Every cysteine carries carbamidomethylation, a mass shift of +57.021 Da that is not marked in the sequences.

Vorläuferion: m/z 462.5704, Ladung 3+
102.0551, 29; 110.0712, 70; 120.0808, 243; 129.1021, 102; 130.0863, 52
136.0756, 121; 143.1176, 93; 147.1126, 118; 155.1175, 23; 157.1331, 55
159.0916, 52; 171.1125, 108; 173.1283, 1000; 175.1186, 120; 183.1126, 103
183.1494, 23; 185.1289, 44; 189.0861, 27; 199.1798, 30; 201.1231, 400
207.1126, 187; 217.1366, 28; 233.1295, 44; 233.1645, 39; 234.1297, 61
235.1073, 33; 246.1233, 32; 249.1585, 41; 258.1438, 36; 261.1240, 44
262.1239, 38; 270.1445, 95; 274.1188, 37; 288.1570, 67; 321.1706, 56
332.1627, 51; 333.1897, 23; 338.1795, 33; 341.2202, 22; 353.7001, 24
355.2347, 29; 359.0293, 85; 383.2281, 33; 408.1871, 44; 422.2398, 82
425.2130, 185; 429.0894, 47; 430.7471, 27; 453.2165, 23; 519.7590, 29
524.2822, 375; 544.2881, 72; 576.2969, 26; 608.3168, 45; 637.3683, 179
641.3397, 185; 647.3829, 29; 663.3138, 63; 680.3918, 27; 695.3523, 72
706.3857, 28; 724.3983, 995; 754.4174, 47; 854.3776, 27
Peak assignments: 147.11: y1 +K, 519.76: y9 2+, 576.30: y10 2+ +L, 235.11: b2 +SF, 129.10: y1-H2O, 130.09: y1-NH3, 207.11: a2, 110.07: H immonium, 120.08: F immonium
Putative peptide: SFLALFHGNHDK
Confidence in the match: 0.35

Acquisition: Digest: trypsin. The fragmentation method was HCD.